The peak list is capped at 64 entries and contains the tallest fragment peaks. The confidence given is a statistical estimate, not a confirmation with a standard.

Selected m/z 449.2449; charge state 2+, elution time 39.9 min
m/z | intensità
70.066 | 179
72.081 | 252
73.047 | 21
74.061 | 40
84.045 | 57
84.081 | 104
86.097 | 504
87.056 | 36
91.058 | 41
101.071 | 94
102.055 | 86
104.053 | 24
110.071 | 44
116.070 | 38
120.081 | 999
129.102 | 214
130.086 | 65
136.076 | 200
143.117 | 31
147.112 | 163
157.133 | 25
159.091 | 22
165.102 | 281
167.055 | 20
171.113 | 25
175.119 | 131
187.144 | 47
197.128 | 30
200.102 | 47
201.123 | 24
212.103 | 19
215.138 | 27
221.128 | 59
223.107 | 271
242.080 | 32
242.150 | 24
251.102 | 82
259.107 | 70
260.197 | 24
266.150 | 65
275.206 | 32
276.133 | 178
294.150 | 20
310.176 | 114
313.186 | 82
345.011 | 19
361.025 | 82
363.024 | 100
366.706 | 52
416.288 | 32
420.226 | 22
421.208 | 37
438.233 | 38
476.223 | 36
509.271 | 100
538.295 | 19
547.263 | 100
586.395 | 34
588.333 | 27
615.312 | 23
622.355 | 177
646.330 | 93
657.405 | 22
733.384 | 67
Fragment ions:
y1 +K	147.11
y2 +Y	310.18
y3 +Q	438.23
y4 +A	509.27
y5 +I	622.36
b2 +FQ	276.13
y1-H2O	129.10
y1-NH3	130.09
y3-H2O	420.23
y3-NH3	421.21
y6-NH3	733.38
b2-NH3	259.11
int AQ	200.10
int QI	242.15
int QIA	313.19
Imm-Q-NH3	84.05
Imm-K-NH3	84.08
Imm-L/I	86.10
Imm-Q	101.07
Imm-F	120.08
Imm-Y	136.08
Putative peptide: FQIAQYK
Probability correct: 0.99
Calculated mass: 896.4756 Da
Precursor mass error: -0.4 ppm
Explained intensity: 56%
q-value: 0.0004
Protein's organism: Homo sapiens

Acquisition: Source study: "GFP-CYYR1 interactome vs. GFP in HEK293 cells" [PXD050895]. Material from Homo sapiens was analysed. Conditions of this sample: strain: HEK293; material: cell lysate; extract: GFP-Trap affinity pull-down. The digest was prepared with trypsin. Instrument and fragmentation method: Q Exactive HF-X, HCD.